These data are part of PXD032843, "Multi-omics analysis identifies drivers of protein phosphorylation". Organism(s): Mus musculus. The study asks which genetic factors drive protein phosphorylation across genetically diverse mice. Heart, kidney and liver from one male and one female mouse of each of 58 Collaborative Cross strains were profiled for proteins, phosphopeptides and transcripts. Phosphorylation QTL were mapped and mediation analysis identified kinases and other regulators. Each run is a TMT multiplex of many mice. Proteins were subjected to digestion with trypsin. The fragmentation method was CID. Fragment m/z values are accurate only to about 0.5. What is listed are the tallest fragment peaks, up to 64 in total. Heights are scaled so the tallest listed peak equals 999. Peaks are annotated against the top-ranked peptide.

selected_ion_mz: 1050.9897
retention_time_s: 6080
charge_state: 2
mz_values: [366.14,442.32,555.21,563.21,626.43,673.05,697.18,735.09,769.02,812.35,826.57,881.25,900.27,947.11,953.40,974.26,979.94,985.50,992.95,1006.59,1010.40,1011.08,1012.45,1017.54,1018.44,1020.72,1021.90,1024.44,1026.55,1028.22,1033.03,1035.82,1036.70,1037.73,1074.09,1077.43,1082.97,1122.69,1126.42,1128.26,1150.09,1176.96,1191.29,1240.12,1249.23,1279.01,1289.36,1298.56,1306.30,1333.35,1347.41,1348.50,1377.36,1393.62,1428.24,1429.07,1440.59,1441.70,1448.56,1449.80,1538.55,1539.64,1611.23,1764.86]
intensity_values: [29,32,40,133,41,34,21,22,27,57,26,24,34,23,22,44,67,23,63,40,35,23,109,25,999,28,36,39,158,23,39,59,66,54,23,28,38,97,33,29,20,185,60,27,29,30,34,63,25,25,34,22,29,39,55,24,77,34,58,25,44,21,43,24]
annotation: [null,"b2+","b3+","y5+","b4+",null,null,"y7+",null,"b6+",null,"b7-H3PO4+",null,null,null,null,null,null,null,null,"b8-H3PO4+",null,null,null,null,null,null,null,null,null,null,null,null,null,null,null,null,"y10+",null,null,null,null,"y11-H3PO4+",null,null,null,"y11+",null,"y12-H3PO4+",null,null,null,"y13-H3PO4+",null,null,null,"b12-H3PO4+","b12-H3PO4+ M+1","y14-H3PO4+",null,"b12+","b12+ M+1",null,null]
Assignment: (+229.16)-VLLAADS(+79.97)EEEGDFPSGR
Match confidence: 0.99
Explained intensity: 23%
Backbone bonds with an ion: 7 of 16
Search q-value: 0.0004
From protein: Mediator of DNA damage checkpoint protein 1 (Mdc1, Q5PSV9)